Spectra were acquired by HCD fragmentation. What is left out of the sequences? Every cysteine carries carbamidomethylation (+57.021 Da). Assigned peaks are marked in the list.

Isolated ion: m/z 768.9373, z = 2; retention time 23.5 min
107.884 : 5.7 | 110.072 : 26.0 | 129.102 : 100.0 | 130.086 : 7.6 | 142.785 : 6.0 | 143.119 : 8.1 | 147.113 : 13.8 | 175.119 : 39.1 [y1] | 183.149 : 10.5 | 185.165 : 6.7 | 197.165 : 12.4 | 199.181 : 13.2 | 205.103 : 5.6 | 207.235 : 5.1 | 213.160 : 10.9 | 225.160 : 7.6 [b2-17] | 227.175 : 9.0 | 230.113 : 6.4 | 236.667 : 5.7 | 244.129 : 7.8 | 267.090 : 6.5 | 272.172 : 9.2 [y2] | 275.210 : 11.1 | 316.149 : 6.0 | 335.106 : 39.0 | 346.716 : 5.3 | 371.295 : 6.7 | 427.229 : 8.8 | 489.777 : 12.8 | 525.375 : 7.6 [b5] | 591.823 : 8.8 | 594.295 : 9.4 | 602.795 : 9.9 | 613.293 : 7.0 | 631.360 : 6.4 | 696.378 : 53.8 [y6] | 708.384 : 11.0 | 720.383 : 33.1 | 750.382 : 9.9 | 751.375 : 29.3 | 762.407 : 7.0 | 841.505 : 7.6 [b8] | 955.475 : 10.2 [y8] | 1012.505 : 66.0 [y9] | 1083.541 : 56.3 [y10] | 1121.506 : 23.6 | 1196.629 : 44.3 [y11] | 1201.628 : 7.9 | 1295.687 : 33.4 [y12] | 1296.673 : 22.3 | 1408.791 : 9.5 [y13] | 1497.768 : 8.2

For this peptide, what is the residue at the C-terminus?
Arginine [R].

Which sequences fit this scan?
KIVLAGCVPQAQPR (99%)